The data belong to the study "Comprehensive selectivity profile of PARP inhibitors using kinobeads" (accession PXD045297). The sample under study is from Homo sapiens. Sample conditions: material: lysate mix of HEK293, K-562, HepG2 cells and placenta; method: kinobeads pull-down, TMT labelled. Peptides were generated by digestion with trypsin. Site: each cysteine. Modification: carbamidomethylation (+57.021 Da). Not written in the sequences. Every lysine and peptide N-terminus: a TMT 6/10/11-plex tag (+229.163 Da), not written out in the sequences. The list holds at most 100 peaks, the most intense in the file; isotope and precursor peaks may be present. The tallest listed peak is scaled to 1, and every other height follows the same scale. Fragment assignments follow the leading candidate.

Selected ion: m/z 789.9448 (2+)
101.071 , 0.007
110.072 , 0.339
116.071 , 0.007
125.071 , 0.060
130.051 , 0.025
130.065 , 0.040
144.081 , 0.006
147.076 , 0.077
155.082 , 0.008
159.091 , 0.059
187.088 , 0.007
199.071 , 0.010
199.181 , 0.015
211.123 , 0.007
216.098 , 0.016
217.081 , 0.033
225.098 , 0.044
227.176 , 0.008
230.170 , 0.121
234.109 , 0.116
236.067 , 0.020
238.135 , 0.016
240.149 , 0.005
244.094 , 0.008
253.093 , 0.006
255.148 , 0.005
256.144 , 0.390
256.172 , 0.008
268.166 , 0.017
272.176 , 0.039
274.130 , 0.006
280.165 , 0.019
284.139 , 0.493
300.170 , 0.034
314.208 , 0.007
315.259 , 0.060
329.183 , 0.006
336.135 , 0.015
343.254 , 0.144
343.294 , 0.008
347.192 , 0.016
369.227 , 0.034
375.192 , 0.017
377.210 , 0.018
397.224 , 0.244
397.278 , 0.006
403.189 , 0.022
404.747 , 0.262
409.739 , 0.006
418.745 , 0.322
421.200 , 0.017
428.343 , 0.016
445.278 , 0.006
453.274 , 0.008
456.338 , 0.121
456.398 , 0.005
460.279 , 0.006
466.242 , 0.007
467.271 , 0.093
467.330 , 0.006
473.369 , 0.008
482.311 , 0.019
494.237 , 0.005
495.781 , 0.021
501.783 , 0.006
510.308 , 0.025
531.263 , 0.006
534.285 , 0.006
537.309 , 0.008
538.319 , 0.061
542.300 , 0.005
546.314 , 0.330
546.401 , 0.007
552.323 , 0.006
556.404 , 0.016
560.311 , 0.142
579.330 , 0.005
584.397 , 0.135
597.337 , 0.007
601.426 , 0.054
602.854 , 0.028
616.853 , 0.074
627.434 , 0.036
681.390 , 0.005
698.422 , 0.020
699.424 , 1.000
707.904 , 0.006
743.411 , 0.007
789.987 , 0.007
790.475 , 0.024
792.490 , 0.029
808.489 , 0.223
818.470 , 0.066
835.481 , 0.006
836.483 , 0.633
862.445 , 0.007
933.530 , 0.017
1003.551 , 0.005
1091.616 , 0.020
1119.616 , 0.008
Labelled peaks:
immonium Q	101.07
immonium H	110.07
y1	147.08
immonium W	159.09
internal-LL-CO	199.18
y2-H2O	216.10
y2-NH3	217.08
internal-DH-CO	225.10
internal-LL	227.18
intact tag	230.17
y2	234.11
internal-QD	244.09
internal-DH	253.09
internal-PW-CO	256.14
internal-WL-CO	272.18
internal-PW	284.14
internal-WL	300.17
internal-LLS	314.21
a1	315.26
y3-H2O	329.18
b1	343.25
y3	347.19
internal-PWL	397.22
b5-H2O^2+	409.74
b5^2+	418.75
internal-HPW	421.20
a2	428.34
b2	456.34
y4	460.28
b6^2+	467.27
internal-LQDH	494.24
internal-PWLL	510.31
internal-HPWL	534.29
a3	556.40
b7^2+	560.31
b3	584.40
internal-PWLLS	597.34
b8^2+	616.85
b4	699.42
b10-H2O^2+	707.90
y6	743.41
a5	808.49
b5-H2O	818.47
b5	836.48
b6	933.53
a7	1091.62
b7	1119.62
Top candidate: LLQDHPWLLSQ
Estimated probability: 99%
Modified residues: only the fixed ones
Elemental formula: C71[13C]4H116N17[15N]O19
Precursor mass error: -1.2 ppm
Explained intensity: 79%
Cleavages seen: 10 of 10
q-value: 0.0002
Protein: ATP-citrate synthase (ACLY, P53396)
Measured neutral mass: 1577.875 Da
Residues the ladder does not order: none